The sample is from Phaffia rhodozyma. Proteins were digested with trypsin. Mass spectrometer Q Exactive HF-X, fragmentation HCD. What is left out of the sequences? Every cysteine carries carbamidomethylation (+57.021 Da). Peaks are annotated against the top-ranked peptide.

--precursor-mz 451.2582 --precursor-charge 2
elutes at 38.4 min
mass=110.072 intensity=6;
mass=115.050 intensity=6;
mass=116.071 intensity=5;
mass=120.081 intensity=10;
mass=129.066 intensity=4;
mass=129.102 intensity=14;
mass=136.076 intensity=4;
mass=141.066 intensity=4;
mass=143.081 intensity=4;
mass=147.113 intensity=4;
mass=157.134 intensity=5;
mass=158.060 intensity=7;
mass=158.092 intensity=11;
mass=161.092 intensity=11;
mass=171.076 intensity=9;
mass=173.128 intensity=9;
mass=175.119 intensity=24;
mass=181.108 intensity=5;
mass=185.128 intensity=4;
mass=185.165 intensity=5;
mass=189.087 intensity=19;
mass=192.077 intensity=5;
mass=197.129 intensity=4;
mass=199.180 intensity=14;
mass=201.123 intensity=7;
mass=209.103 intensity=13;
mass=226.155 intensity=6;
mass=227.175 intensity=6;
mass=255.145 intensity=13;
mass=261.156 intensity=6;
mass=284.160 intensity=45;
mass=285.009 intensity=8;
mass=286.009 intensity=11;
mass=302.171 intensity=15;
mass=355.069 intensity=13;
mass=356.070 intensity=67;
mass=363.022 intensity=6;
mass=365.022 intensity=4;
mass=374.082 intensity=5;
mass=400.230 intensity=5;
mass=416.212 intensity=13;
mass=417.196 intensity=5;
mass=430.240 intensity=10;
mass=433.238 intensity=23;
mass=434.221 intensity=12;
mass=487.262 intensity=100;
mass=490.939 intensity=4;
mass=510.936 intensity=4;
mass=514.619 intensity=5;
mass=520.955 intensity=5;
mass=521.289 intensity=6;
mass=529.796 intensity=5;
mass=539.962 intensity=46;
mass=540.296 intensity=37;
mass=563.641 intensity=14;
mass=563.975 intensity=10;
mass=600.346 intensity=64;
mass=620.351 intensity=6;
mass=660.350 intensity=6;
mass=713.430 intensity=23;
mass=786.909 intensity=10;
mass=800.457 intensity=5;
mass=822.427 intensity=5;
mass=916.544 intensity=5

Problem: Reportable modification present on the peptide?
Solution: None.

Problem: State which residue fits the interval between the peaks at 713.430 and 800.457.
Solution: A residue mass of 87.032, that of serine (S), matches the observed gap of 87.027.

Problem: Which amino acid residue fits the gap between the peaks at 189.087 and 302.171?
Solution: Subtraction gives 113.084, which matches the residue mass of leucine or isoleucine (L/I) (113.084).

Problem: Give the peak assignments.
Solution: 175.119 y1+ +R | 430.240 y4+ +SAP | 487.262 y5+ +G | 600.346 y6+ +L | 713.430 y7+ +L | 800.457 y8+ +S | 189.087 b2+ +TS | 302.171 b3+ +L | 158.092 y1-NH3+ | 255.145 y2-NH3+ | 171.076 b2-H2O+ | 284.160 b3-H2O+ | 161.092 a2+ | 173.128 internal SL-CO | 199.180 internal LL-CO | 201.123 internal SL | 227.175 internal LL

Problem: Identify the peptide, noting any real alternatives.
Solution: TSLLGSAPR, 99%